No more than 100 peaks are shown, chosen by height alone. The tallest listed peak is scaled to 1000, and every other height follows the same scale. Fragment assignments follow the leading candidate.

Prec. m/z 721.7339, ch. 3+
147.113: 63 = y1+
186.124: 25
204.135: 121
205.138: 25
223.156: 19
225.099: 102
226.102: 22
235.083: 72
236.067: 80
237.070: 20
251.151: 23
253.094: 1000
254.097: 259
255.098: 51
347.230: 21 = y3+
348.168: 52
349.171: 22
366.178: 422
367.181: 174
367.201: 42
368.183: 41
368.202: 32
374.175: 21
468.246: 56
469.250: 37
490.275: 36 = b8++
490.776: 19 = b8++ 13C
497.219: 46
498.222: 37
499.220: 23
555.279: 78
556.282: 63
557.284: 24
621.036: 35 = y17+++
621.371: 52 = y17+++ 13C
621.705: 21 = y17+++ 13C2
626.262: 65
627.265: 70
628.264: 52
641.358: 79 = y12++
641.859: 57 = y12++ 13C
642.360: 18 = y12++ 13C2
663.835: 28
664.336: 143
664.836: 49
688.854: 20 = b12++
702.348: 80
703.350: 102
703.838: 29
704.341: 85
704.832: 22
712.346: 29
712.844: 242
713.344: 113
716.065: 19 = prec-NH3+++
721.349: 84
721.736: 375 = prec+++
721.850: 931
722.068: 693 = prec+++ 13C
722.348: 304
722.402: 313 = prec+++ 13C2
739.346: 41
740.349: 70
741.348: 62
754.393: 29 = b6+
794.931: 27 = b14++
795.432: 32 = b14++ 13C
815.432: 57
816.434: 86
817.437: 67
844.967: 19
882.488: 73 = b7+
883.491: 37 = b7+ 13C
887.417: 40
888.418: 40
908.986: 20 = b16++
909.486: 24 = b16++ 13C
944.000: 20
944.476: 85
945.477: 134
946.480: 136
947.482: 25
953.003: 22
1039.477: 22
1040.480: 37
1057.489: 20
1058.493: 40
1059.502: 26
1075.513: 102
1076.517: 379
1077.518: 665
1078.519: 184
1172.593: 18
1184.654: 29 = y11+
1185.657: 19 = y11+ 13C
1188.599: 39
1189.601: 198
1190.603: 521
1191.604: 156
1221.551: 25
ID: [+42.0106]-MEPRVVKPPGQDLVVESLK
How sure: high
PTMs: acetylation on the N-terminus | Molecular formula: C96H163N25O29S | Share of listed intensity explained: 19% | Bonds covered: 8 of 18 | Protein match: Coiled-coil domain-containing protein 138 (CCDC138, Q96M89) | Residues: 1-19 | Measured neutral mass: 2162.180 Da | Residues the ladder does not order: M1-E2, P3-V6, P9-D12, L13-V14, V15-E16, S17-L18
Likely co-fragmented peptide: DHIMEIFSTYGK (2+, m/z 720.85): 204.135 [y2+]; 253.094 [b2+]; 366.178 [b3+]; 367.201 [y3+]; 468.246 [y4+]; 497.219 [b4+]; 555.279 [y5+]; 626.262 [b5+]; 702.348 [y6+]; 739.346 [b6+]; 815.432 [y7+]; 944.476 [y8+]; 1075.513 [y9+]; 1188.599 [y10+]

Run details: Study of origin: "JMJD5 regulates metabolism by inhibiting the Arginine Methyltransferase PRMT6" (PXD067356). Species in the dataset: Homo sapiens and Mus musculus. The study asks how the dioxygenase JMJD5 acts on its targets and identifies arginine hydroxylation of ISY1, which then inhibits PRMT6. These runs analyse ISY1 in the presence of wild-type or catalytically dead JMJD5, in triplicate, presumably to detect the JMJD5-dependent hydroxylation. The peptides come from proteins digested with trypsin. Which instrument and fragmentation? Orbitrap Fusion Lumos and HCD.